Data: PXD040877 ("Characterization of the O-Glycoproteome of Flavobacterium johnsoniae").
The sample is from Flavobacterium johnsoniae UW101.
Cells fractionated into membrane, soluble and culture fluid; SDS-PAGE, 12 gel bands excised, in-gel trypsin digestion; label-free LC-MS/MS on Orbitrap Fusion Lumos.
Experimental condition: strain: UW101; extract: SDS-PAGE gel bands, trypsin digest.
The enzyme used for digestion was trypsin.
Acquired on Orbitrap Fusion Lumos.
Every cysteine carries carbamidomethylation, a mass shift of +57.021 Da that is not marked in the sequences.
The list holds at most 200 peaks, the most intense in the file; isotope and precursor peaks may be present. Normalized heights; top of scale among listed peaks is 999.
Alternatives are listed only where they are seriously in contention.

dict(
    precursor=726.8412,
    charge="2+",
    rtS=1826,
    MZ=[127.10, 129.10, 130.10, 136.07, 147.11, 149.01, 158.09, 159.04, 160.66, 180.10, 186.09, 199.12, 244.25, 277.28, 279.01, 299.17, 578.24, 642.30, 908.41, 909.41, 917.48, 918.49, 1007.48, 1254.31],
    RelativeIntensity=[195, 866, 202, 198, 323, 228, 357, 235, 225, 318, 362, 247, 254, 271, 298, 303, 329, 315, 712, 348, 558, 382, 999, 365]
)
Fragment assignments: 129.10: y1-18 | 130.10: y1-18 13C | 147.11: y1 | 158.09: a2 | 186.09: b2 | 299.17: b3 | 908.41: y7 | 909.41: y7 13C | 1007.48: y8
Matches:
* NALM[+15.9949]VNQFQDEK (strong)
Precursor error: -2.5 ppm; Matched intensity: 50%; Bonds covered: 5 of 11; Protein match: DUF58 domain-containing protein (Fjoh_2227, A5FHR9); Residues: 210-221; Organism: Flavobacterium johnsoniae; Precursor neutral mass: 1451.668 Da; Residues the ladder does not order: N1-A2, N6-E11